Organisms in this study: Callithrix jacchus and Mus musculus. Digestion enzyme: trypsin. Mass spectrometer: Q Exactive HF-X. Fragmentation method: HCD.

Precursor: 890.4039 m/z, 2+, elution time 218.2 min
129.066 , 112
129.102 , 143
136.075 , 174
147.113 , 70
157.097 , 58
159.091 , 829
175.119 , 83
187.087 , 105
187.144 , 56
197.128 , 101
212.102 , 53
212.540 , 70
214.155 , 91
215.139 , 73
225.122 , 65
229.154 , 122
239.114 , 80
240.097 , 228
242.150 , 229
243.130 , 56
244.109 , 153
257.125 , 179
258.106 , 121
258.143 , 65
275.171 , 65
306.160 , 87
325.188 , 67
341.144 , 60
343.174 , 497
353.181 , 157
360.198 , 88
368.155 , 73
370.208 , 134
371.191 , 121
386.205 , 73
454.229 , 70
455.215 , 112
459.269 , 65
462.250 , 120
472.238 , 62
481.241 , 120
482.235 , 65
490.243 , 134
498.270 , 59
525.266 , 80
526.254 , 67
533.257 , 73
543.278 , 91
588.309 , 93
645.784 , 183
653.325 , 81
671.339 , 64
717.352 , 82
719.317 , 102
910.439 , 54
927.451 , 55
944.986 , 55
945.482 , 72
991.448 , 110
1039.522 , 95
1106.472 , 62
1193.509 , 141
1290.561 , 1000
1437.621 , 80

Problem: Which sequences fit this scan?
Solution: VGWFPSDC[Carboxymethyl]LEEVANR
Reliability: very high, 99%

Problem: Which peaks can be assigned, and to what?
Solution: 1290.561: y11 | 159.091: immonium W | 343.174: b3 | 645.784: y11^2+ | 244.109: int GW | 129.102: a2 | 1193.509: y10 | 490.243: b4 | 462.250: a4 | 991.448: y8 | 719.317: y12^2+ | 588.309: y5 | 360.198: y3 | 175.119: y1 | 717.352: y6 | 1437.621: y12 | 459.269: y4 | 1106.472: y9 | 472.238: b4-H2O | 157.097: b2

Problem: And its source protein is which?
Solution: SH3 and multiple ankyrin repeat domains protein 1 (Shank1, D3YZU1, Mus musculus), residues 600 to 614 (other genes whose proteins hold it: 1).